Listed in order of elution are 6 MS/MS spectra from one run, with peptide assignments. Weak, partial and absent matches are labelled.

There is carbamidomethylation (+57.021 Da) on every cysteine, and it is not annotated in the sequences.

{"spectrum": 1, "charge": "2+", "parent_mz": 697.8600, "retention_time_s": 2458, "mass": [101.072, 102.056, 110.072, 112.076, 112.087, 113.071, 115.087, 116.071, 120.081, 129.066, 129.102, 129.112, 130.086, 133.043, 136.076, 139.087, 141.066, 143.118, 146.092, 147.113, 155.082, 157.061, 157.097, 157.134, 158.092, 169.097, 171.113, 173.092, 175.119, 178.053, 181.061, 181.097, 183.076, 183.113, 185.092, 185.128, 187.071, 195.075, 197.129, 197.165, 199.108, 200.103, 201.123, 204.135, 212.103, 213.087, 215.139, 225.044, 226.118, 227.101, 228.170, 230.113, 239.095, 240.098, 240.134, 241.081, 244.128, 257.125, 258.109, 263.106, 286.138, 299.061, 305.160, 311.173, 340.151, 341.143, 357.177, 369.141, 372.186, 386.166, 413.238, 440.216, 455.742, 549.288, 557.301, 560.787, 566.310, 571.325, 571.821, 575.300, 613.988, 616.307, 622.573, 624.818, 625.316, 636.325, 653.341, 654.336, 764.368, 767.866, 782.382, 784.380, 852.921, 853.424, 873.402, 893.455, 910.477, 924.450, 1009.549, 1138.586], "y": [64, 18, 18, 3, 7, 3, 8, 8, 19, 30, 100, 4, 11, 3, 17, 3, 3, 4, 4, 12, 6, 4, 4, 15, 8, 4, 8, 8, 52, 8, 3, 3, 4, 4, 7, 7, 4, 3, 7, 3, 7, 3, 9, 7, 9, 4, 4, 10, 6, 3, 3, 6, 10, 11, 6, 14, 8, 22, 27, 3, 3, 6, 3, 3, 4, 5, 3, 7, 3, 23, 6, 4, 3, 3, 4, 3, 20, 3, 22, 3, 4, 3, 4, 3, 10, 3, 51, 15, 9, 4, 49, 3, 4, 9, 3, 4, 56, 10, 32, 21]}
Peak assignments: 175.119 (y1 +R); 566.310 (y4 +PFF); 653.341 (y5 +S); 782.382 (y6 +E); 910.477 (y7 +K); 455.742 (y7^2); 1009.549 (y8 +V); 1138.586 (y9 +E); 129.066 (b2 +GA); 257.125 (b3 +Q); 386.166 (b4 +E); 158.092 (y1-17); 305.160 (y2-17); 549.288 (y4-17); 764.368 (y6-18); 893.455 (y7-17); 560.787 (y9-18^2); 624.818 (y10-18^2); 625.316 (y10-17^2); 240.098 (b3-17); 369.141 (b4-17); 101.072 (a2); 157.097 (internal-SP-28); 185.092 (internal-SP); 200.103 (internal-AQ); 228.170 (internal-VK); 230.113 (internal-QE-28); 258.109 (internal-QE); 357.177 (internal-QEV); 102.056 (imm E); 112.087 (imm R-17); 120.081 (imm F); 129.112 (imm R)
Rank 1: GAQEVKESPFFR - near certain
Taxon: Homo sapiens

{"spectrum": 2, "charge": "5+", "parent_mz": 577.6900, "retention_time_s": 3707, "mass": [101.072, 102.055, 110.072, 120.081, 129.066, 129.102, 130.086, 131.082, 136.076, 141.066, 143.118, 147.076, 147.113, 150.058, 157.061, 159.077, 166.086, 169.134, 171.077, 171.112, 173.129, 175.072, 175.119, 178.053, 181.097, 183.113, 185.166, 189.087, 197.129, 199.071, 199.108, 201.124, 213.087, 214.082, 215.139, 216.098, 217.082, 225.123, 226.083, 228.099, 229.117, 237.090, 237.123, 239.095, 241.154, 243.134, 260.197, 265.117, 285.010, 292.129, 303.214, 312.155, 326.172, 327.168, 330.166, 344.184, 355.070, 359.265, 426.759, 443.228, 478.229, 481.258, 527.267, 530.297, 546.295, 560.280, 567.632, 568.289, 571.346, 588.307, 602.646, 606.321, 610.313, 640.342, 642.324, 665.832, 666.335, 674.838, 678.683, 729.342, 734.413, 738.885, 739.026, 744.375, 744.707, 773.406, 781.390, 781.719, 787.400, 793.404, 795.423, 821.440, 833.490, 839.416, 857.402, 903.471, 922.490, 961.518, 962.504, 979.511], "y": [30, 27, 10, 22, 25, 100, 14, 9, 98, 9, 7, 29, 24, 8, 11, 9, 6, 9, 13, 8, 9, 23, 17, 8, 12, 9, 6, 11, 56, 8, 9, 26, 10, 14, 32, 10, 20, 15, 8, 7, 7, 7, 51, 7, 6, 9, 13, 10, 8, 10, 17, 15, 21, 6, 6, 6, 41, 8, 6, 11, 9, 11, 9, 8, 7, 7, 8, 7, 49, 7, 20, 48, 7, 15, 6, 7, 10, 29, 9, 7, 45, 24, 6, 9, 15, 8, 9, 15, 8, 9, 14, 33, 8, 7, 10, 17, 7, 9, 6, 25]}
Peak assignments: 147.113 (y1 +K); 303.214 (y2 +R); 606.321 (y5 +STD); 734.413 (y6 +K); 833.490 (y7 +V); 610.313 (y10^2 +EEQ); 674.838 (y11^2 +E); 738.885 (y12^2 +K); 795.423 (y13^2 +I); 903.471 (y15^2 +SE); 602.646 (y15^3); 640.342 (y16^3 +L); 678.683 (y17^3 +D); 243.134 (b2 +EL); 344.184 (b3 +T); 129.102 (y1-18); 130.086 (y1-17); 588.307 (y5-18); 665.832 (y11-18^2); 225.123 (b2-18); 326.172 (b3-18); 102.055 (a1); 215.139 (a2); 312.155 (internal-TDL-18); 330.166 (internal-TDL); 101.072 (imm Q); 136.076 (imm Y); 666.335 (y11-18^2 M+1)
Rank 1: ELTYQNTDLSEIKEEEQVKSTDRK selected as M+1 - very likely
Taxon: Homo sapiens

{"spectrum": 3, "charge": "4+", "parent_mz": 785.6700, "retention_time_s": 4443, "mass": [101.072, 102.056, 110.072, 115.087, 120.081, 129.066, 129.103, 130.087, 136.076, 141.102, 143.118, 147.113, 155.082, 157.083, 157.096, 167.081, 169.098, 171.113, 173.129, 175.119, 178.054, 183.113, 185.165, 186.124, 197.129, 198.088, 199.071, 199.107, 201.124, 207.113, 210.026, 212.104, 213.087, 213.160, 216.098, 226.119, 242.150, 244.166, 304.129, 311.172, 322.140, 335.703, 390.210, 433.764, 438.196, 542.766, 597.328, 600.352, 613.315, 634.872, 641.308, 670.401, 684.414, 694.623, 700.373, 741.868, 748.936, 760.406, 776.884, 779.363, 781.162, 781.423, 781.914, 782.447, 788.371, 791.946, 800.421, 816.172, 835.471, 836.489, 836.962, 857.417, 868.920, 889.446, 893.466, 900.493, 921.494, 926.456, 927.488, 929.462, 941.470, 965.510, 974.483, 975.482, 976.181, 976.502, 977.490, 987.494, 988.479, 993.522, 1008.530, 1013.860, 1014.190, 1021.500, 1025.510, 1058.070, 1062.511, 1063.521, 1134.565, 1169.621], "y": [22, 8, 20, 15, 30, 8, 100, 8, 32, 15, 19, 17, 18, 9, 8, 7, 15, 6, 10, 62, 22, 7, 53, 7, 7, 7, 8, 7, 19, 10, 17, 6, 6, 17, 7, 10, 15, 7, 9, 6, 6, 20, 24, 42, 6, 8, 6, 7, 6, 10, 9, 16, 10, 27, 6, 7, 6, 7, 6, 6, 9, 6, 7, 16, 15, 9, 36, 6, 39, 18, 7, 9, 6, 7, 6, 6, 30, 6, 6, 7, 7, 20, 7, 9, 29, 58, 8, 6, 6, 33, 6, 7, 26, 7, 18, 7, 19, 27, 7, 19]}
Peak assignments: 175.119 (y1 +R); 634.872 (y11^2); 684.414 (y12^2 +V); 791.946 (y14^2 +SQ); 835.471 (y15^2 +S); 921.494 (y17^2 +GD); 993.522 (y19^2 +GS); 976.181 (y27^3); 1013.860 (y28^3 +L); 213.160 (b2 +VL); 1025.510 (b9); 927.488 (b26^3); 893.466 (b8-17); 977.490 (b19-18^2); 1134.565 (b22-18^2); 185.165 (a2); 781.162 (parent-17^4); 101.072 (imm Q); 102.056 (imm E); 1014.190 (y28^3 M+1)
Rank 1: VLEDRPLSDKGSGDSSQVTQVSPQRIALR selected as M+1 - very likely
Taxon: Homo sapiens

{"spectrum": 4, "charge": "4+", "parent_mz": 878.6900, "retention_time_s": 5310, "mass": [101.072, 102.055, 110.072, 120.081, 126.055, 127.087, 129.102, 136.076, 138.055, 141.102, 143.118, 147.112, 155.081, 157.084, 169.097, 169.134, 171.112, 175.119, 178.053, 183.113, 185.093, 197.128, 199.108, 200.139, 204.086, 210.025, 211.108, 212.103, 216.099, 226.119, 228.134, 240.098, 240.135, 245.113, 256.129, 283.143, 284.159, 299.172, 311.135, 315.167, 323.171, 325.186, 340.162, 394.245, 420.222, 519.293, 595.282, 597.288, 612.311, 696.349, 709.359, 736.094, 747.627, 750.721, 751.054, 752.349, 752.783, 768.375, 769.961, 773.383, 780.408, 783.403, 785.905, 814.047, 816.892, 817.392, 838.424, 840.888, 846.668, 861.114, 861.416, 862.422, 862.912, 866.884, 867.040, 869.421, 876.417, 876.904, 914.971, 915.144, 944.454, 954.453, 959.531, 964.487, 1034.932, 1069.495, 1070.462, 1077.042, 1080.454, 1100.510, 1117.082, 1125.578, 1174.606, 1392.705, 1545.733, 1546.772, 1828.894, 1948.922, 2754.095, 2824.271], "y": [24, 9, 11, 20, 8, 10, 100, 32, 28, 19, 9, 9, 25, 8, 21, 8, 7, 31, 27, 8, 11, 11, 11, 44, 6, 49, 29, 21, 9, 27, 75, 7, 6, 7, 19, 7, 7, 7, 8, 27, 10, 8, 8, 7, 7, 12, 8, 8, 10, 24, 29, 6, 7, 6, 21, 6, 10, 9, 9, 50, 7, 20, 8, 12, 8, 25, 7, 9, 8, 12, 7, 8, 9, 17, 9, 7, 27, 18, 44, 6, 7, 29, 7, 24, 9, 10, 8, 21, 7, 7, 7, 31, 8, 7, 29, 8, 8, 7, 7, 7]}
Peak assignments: 175.119 (y1 +R); 612.311 (y6); 709.359 (y7 +P); 780.408 (y8 +A); 954.453 (y10 +SS); 1069.495 (y11 +D); 696.349 (y14^2 +PPK); 773.383 (y16^2 +PG); 816.892 (y17^2 +S); 1828.894 (y19 +PV); 914.971 (y19^2); 964.487 (y20^2 +V); 1077.042 (y22^2 +PQ); 1125.578 (y23^2 +P); 750.721 (y23^3); 944.454 (y29^3); 228.134 (b2 +NL); 315.167 (b3 +S); 768.375 (b8); 595.282 (y6-17); 1117.082 (y23-17^2); 211.108 (b2-17); 200.139 (a2); 212.103 (internal-PGG); 226.119 (internal-APG); 256.129 (internal-PAS); 284.159 (internal-PVS); 323.171 (internal-PPQ); 325.186 (internal-PQV); 420.222 (internal-PPPQ); 519.293 (internal-PPPQV); 101.072 (imm Q); 102.055 (imm E)
Rank 1: NLSPTPASPN(deam)QGPPPQVPVSPGPPKDSSAPGGPPER - toss-up or NLSPTPASPNQ(deam)GPPPQVPVSPGPPKDSSAPGGPPER - long shot or NLSPTPASPNQGPPPQVPVSPGPPKDSSAPGGPPER selected as M+1 - long shot
Taxon: Homo sapiens

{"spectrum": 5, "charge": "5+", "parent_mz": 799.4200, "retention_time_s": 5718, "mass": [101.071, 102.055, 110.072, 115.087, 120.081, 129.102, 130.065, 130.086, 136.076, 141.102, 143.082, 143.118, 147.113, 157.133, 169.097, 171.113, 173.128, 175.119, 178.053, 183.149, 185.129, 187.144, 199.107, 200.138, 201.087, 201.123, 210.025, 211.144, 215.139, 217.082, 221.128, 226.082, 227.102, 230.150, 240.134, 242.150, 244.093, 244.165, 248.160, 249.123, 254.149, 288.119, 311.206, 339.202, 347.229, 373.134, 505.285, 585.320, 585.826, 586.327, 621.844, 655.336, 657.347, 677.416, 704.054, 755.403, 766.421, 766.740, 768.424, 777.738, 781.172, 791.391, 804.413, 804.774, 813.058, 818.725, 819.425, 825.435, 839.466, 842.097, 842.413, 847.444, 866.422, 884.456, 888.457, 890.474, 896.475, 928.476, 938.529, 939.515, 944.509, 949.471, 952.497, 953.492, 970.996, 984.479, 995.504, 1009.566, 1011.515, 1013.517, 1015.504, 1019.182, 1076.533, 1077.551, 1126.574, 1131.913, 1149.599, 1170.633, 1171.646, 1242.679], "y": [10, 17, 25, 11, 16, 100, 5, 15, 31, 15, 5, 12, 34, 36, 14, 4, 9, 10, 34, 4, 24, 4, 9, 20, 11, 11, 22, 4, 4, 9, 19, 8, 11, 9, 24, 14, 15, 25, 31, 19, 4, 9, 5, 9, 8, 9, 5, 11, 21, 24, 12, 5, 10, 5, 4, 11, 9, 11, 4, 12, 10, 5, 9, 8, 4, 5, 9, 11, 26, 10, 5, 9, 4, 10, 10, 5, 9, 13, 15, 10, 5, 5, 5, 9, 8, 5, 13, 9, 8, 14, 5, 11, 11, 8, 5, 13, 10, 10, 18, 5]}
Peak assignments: 147.113 (y1 +K); 248.160 (y2 +T); 347.229 (y3 +V); 819.425 (y8); 1013.517 (y10 +GH); 888.457 (y16^2); 1149.599 (y21^2); 766.740 (y21^3); 847.444 (y23^3 +EI); 890.474 (y24^3 +E); 928.476 (y25^3 +N); 185.129 (b2 +LA); 768.424 (b8); 839.466 (b9 +A); 938.529 (b10 +V); 1009.566 (b11 +A); 505.285 (b11^2); 791.391 (b16^2); 1077.551 (b31^3); 129.102 (y1-18); 130.086 (y1-17); 230.150 (y2-18); 995.504 (y10-18); 254.149 (b3-18); 157.133 (a2); 244.165 (a3); 240.134 (internal-PAA); 242.150 (internal-AAV); 288.119 (internal-ASE); 339.202 (internal-PAAV); 373.134 (internal-ENE); 101.071 (imm Q); 102.055 (imm E); 110.072 (imm H)
Rank 1: LASEAKPAAVAAENEEIGSHIKHRVQELGHGCAALVTK selected as M+1 - likely or LASEAKPAAVAAEN(deam)EEIGSHIKHRVQELGHGCAALVTK - long shot
Taxon: Homo sapiens

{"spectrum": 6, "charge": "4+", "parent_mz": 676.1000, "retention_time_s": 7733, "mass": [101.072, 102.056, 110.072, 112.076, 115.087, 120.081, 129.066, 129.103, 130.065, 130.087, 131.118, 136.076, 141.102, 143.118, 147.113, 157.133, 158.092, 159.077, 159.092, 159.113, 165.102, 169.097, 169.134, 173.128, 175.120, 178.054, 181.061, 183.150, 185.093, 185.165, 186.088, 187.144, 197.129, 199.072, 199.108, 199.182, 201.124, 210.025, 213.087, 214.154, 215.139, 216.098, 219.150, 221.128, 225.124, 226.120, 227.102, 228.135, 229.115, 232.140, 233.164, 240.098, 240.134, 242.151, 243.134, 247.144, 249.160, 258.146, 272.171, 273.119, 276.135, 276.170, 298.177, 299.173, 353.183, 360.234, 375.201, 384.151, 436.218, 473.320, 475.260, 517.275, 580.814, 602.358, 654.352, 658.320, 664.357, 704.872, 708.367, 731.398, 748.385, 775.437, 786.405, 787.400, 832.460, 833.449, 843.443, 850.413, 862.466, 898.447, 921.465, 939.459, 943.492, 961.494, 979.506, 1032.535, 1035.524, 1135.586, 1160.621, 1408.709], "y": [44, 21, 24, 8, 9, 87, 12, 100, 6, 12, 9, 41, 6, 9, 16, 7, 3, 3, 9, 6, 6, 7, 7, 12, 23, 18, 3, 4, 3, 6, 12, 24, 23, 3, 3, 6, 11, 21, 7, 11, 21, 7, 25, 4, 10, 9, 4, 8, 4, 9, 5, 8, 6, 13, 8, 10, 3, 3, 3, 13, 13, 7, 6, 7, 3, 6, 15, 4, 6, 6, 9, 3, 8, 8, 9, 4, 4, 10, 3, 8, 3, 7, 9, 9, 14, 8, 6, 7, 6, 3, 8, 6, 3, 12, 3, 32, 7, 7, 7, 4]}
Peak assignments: 175.120 (y1 +R); 232.140 (y2 +G); 360.234 (y3 +K); 473.320 (y4 +L); 602.358 (y5 +E); 731.398 (y6 +E); 832.460 (y7 +T); 961.494 (y8 +E); 1032.535 (y9 +A); 1160.621 (y10 +K); 580.814 (y10^2); 654.352 (y11^2 +F); 704.872 (y12^2 +T); 786.405 (y13^2 +Y); 979.506 (y17^2); 247.144 (b2 +VF); 375.201 (b3 +Q); 158.092 (y1-17); 943.492 (y8-18); 898.447 (y15-18^2); 219.150 (a2); 273.119 (internal-QSG); 517.275 (internal-FQLQ); 101.072 (imm Q); 102.056 (imm E); 120.081 (imm F); 136.076 (imm Y)
Rank 1: VFQLQQSGQ(deam)LYTFKAETEELKGR - toss-up or VFQLQ(deam)QSGQLYTFKAETEELKGR - long shot or VFQLQQ(deam)SGQLYTFKAETEELKGR - long shot
Taxon: Homo sapiens

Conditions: Material from Homo sapiens was analysed. Sample conditions: material: peripheral blood mononuclear cells; treatment: inflammatory stimulation; extract: cytoplasmic protein fraction; method: Q Exactive, shotgun LC-MS/MS. Digestion was done with trypsin. Fragmentation method: HCD.